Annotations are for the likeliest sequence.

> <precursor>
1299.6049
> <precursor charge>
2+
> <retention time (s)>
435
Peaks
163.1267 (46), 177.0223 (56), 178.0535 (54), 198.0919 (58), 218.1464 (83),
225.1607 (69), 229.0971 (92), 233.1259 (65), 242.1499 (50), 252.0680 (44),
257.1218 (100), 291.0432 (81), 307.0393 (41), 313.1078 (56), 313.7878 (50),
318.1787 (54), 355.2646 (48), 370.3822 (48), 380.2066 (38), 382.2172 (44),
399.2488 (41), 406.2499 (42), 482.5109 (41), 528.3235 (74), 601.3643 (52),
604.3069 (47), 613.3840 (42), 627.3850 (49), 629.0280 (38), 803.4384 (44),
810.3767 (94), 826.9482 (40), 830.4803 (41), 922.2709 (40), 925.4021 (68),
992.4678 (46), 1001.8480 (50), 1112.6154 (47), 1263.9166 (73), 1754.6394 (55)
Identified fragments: none
Candidate: unknown
Neutral mass: 2597.195 Da

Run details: In terms of species, the sample is from Plasmodium falciparum 3D7. Conditions of this sample: strain: 3D7. The proteins underwent trypsin digestion. For these measurements the instrument was impact II.